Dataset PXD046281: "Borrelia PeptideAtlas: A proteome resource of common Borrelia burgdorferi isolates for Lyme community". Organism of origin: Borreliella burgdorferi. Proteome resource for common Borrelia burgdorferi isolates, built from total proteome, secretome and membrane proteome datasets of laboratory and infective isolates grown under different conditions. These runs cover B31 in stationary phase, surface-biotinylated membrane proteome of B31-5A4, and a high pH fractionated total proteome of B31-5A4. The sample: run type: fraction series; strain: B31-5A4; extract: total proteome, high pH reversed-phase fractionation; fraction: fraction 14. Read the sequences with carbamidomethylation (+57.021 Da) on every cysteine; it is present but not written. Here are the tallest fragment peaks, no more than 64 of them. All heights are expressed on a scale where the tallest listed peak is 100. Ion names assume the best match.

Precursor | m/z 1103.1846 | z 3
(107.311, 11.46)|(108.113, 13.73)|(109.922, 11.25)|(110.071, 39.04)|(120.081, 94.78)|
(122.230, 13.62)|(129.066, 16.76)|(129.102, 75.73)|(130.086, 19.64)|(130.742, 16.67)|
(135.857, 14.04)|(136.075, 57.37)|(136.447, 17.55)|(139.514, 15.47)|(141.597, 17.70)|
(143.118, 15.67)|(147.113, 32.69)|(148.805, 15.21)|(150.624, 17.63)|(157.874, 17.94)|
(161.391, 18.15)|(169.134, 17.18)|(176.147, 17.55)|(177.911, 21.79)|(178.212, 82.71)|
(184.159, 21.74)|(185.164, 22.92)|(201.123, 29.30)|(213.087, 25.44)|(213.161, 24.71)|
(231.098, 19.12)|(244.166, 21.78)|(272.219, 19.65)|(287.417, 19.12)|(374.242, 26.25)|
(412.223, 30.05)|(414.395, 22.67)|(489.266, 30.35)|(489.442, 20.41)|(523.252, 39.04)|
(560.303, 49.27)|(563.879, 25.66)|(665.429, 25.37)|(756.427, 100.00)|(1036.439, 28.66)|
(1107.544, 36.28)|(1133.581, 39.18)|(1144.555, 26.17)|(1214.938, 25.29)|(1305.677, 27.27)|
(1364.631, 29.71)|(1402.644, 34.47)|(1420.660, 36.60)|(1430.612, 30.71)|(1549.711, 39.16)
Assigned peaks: nothing assigned
Call: none found
Observed mass: 3306.532 Da